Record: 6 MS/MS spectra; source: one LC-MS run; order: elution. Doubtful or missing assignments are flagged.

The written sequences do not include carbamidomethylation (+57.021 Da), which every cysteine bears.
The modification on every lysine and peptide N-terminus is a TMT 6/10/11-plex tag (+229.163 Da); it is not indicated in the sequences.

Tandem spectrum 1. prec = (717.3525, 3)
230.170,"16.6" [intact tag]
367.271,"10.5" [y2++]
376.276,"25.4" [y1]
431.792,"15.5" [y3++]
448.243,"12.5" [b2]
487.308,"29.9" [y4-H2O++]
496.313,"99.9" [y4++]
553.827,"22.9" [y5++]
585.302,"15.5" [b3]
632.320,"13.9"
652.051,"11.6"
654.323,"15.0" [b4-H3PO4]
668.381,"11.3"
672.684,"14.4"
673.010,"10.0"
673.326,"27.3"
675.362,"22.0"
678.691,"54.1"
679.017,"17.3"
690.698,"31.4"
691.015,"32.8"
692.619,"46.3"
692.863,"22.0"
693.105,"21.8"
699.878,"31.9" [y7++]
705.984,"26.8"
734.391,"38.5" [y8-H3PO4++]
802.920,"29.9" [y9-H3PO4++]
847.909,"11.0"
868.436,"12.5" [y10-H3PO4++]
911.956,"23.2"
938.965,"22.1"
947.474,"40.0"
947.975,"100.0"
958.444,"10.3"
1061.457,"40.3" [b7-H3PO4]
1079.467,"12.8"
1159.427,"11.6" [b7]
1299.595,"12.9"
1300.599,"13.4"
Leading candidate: SMHS(ph)YEDEEKK
Posterior probability: 0.99
Could also be: -
Mods: phosphorylation on S4 | Cleavages seen: 8 of 10 | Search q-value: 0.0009

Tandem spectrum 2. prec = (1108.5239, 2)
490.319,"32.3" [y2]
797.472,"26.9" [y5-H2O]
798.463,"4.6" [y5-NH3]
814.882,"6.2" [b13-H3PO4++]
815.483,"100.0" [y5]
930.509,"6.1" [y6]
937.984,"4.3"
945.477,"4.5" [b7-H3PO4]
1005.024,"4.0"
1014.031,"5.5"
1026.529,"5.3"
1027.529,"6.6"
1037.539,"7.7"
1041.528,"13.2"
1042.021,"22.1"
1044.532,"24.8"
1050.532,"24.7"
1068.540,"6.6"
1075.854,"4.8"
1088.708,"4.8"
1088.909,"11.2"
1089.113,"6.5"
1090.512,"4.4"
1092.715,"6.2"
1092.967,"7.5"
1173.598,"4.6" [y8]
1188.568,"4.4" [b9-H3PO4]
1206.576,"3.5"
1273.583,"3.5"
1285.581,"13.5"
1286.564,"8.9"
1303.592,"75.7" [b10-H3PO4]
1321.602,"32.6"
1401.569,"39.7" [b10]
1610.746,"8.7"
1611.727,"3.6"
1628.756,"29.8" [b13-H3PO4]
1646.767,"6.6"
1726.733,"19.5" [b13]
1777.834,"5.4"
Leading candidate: GRCSVSS(ph)NEDPLDNK
Posterior probability: 0.35
Could also be: GRCS(ph)VSSNEDPLDNK, 0.30; GRCSVS(ph)SNEDPLDNK, 0.25
Positional isomers that this scan does not fully resolve.

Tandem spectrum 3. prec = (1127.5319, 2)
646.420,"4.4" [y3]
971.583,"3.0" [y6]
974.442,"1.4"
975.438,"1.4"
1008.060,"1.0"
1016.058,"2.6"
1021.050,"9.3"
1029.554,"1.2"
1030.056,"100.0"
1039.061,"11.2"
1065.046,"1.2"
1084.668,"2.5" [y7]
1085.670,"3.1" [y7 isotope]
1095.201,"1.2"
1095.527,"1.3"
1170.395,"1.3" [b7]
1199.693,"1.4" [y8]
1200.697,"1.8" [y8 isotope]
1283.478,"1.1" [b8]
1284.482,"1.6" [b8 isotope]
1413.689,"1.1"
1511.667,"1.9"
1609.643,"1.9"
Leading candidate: VYS(ph)S(ph)NDDIPLDNRK
Posterior probability: 0.70
Could also be: VY(ph)SS(ph)NDDIPLDNRK, 0.10; VY(ph)S(ph)SNDDIPLDNRK, 0.10
Positional isomers that this scan does not fully resolve.

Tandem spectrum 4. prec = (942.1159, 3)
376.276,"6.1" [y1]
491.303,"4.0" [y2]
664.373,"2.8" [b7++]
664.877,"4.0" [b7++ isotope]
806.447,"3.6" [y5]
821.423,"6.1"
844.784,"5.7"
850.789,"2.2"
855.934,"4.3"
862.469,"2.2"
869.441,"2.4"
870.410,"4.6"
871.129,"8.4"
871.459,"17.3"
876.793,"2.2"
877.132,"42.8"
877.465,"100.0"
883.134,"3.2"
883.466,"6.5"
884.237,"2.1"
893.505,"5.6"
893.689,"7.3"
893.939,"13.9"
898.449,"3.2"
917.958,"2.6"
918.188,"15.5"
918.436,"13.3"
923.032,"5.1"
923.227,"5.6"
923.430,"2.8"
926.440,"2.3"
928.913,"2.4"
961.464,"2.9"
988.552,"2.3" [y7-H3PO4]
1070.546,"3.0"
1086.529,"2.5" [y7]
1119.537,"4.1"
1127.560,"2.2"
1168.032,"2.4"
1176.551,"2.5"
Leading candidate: YSNNYVKS(ph)EDS(ph)ISLDDK
Posterior probability: 0.70
Could also be: YS(ph)NNYVKSEDS(ph)ISLDDK, 0.05; YSNNYVKS(ph)EDSIS(ph)LDDK, 0.05; another sequence or form, 0.20
Positional isomers that this scan does not fully resolve.

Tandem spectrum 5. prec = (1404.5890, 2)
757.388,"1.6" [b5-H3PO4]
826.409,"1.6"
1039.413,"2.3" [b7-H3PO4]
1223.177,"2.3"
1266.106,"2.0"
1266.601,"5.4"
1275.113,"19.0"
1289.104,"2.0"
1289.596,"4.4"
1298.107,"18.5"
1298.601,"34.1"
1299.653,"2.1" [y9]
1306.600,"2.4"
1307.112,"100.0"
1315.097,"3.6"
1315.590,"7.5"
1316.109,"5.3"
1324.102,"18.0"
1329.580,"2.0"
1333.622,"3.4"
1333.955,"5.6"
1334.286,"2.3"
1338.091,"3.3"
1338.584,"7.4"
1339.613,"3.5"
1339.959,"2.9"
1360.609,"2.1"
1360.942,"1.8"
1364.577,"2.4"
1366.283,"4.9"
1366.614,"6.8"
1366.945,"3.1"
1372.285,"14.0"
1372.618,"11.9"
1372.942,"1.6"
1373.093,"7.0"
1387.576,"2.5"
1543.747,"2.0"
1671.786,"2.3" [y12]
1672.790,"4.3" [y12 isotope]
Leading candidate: NVNMS(ph)S(ph)DENENM(ox)NSSFINK
Posterior probability: 0.60
Could also be: another sequence or form, 0.40

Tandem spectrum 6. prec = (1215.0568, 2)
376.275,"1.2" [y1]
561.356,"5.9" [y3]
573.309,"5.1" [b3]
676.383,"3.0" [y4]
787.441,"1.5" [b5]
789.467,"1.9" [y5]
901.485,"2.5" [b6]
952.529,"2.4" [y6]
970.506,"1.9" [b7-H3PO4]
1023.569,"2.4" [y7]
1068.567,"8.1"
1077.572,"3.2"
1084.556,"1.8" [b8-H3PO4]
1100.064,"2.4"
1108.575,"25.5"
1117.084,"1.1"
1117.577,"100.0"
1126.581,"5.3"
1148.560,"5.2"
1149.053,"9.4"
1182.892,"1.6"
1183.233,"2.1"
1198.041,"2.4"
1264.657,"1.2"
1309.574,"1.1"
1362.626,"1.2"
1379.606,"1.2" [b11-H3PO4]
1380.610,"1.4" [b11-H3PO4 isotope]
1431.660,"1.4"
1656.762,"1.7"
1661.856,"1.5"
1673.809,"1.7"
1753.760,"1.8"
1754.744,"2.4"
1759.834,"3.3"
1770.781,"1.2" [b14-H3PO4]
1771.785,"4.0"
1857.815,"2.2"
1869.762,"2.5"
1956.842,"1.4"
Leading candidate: DIDTLNS(ph)NGS(ph)AYIDANK
Posterior probability: 0.90
Could also be: -
Mods: phosphorylation on S7 and phosphorylation on S10 | Cleavages seen: 9 of 16 | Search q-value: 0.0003

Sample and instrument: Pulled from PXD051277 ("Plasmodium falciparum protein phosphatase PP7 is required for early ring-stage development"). The sample was sourced from Plasmodium falciparum 3D7. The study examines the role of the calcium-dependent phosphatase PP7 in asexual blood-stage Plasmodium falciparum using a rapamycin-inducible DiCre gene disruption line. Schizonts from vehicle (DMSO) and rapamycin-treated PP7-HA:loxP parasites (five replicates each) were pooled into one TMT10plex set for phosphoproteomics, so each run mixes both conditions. Experimental condition: strain: 3D7 DiCre PP7-HA:loxP; material: schizonts (saponin-lysed parasite pellet); medium: RPMI 1640 with Albumax II in human erythrocytes; extract: SMOAC phosphopeptide enrichment, basic reversed-phase fractionation; tmt channels: vehicle (DMSO) vs rapamycin-induced PP7 disruption, 5 each; fraction: fraction 4. Proteolysis: trypsin. Spectra were recorded on Orbitrap Eclipse using CID fragmentation.